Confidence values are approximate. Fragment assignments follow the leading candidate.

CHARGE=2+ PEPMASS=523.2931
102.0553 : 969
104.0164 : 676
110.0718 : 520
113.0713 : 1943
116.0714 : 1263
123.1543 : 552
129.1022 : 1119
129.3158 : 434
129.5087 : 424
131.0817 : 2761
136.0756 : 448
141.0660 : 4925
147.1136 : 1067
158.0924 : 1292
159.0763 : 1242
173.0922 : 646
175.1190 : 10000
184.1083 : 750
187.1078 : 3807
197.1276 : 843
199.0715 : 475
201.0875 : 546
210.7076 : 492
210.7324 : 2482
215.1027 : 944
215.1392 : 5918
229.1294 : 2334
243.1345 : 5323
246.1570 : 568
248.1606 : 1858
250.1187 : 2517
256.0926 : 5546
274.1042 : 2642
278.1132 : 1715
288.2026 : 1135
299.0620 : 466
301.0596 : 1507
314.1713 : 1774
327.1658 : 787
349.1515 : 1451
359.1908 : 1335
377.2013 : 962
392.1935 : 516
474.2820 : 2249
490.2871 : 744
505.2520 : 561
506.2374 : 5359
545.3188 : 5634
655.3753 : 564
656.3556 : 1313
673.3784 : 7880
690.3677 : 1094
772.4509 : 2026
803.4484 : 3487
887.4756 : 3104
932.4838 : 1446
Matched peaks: 147.1136 is y1 +K, 248.1606 is y2 +T, 377.2013 is y3 +E, 490.2871 is y4 +I, 690.3677 is y6 +GE[Methyl], 803.4484 is y7 +L, 932.4838 is y8 +E, 243.1345 is b2 +IE, 129.1022 is y1-H2O, 359.1908 is y3-H2O, 215.1392 is a2, 314.1713 is internal-LGE[Methyl], 102.0553 is Imm-E
Match: IELGE[Methyl]IETK
Estimated confidence: probable
PTMs: methylation on E5; Formula: C46H80N10O17; Monoisotopic mass: 1044.5703 Da; Share of listed intensity explained: 24%; Protein match: Surfactin synthase subunit 2 (srfAB, Q04747); Residues: 868-876; Taxon: Bacillus subtilis; Neutral mass: 1044.572 Da; Stretches of unproven order: G4-E5

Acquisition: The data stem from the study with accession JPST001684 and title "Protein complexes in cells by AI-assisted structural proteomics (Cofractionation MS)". Sample source (organism): Bacillus subtilis subsp. subtilis str. 168. Recorded for this sample: strain: 168. The sample was digested using trypsin. The mass spectrometer used for acquisition was Q Exactive.